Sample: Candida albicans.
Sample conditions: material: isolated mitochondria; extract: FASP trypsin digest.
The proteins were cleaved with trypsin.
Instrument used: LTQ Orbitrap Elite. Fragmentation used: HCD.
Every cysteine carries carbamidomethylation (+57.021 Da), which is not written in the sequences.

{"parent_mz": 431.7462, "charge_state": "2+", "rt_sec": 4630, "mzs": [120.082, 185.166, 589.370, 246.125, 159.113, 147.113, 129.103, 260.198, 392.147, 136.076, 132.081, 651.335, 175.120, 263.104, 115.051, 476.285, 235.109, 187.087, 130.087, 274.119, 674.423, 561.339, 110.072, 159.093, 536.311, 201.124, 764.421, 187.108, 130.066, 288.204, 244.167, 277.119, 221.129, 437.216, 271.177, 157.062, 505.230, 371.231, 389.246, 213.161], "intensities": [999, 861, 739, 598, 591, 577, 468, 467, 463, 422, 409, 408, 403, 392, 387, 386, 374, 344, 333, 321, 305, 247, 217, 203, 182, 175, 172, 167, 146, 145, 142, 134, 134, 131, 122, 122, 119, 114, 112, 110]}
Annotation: 175.120: y1 +R, 288.204: y2 +I, 476.285: y4 +ST, 589.370: y5 +L, 274.119: b2 +SW, 271.177: y2-NH3, 246.125: a2, 159.093: Imm-W
ID: SWLSTIR, probability 99%
Mods: none
Formula: C39H63N11O11
Explained intensity: 22%
Bonds covered: 4 of 6
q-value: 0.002
From protein: Glutamine--fructose-6-phosphate aminotransferase [isomerizing] (GFA1, P53704)
Residues: 388-394
Protein's organism: Candida albicans
Observed mass: 861.478 Da